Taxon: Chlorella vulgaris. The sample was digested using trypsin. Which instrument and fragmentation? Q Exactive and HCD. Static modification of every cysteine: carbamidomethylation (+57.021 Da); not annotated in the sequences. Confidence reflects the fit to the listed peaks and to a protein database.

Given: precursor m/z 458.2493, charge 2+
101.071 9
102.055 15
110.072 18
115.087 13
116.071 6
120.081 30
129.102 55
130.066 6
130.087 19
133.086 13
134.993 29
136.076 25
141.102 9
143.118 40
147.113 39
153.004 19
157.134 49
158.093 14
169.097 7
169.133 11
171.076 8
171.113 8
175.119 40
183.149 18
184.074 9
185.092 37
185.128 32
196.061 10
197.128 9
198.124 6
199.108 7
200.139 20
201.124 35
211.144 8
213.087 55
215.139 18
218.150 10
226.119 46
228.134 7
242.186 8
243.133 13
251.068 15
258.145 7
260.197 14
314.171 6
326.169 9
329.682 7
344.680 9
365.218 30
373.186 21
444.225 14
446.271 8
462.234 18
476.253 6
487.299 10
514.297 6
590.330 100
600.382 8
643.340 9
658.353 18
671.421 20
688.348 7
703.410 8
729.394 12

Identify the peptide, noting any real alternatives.
DPIPQFAK (prob. 99%)

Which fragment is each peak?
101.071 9 imm(Q)
102.055 15 ?
110.072 18 ?
115.087 13 ?
116.071 6 ?
120.081 30 imm(F)
129.102 55 y1-H2O
130.066 6 ?
130.087 19 y1-NH3
133.086 13 ?
134.993 29 ?
136.076 25 ?
141.102 9 ?
143.118 40 ?
147.113 39 y1
153.004 19 ?
157.134 49 ?
158.093 14 ?
169.097 7 ?
169.133 11 ?
171.076 8 ?
171.113 8 ?
175.119 40 ?
183.149 18 ?
184.074 9 ?
185.092 37 a2
185.128 32 ?
196.061 10 ?
197.128 9 ?
198.124 6 ?
199.108 7 ?
200.139 20 y2-H2O
201.124 35 y2-NH3
211.144 8 ?
213.087 55 b2
215.139 18 ?
218.150 10 y2
226.119 46 ?
228.134 7 ?
242.186 8 ?
243.133 13 ?
251.068 15 ?
258.145 7 ?
260.197 14 ?
314.171 6 ?
326.169 9 b3
329.682 7 ?
344.680 9 ?
365.218 30 y3
373.186 21 int(PQF)
444.225 14 int(PQFA)
446.271 8 ?
462.234 18 ?
476.253 6 y4-NH3
487.299 10 ?
514.297 6 ?
590.330 100 y5
600.382 8 ?
643.340 9 ?
658.353 18 ?
671.421 20 ?
688.348 7 ?
703.410 8 y6
729.394 12 ?